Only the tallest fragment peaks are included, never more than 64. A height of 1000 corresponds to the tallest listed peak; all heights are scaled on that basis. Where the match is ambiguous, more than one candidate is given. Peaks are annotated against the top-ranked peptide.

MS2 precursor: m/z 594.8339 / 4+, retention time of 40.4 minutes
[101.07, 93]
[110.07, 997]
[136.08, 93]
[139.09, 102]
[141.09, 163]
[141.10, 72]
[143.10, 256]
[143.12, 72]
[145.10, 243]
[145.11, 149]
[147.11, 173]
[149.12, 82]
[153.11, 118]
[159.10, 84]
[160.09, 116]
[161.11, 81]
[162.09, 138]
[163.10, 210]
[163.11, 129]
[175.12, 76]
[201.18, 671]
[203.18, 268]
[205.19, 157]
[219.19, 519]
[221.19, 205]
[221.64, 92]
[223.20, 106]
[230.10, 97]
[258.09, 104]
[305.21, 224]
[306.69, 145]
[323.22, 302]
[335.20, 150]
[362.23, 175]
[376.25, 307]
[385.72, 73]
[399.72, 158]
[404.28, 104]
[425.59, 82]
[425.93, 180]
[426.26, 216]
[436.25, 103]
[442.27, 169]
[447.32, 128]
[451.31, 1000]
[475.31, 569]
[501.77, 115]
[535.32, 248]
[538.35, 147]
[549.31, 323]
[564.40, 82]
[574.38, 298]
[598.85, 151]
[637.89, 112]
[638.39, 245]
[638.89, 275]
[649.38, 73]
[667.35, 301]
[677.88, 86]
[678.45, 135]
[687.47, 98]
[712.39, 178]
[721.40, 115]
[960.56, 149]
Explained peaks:
451.31 y1 +K[+304.2054]
564.40 y2 +I
678.45 y4 +GG
376.25 b1 +[+304.2054]-A
475.31 b2 +V
574.38 b3 +V
687.47 b4 +I
960.56 b7 +TDG
549.31 b8++ +H
598.85 b9++ +V
649.38 b10++ +T
677.88 b11++ +G
721.40 b12++ +S
712.39 b12-H2O++
447.32 a2
110.07 imm. H
305.21 whole tag
Best hit: [+304.2054]-AVVITDGHVTGSPC[+57.0215]GGIK[+304.2054], secure, 99%
Mods: an iTRAQ 8-plex tag on the N-terminus, carbamidomethylation on C14 and an iTRAQ 8-plex tag on K18; Formula: C89[13C]14H174N28[15N]2O31S; Calculated monoisotopic mass: 2375.3092 Da; Source protein: Collagen alpha-2(VI) chain (COL6A2, P12110); Residues: 157-174; Species: Homo sapiens; Observed mass: 2375.306 Da; Specificity: one end was not made by the enzyme

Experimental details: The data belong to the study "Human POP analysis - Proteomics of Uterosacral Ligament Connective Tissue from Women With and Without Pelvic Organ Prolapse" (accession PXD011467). Species: Homo sapiens. The sample: material: uterosacral ligament connective tissue. Proteins were cut into peptides with trypsin. Instrument = Q Exactive.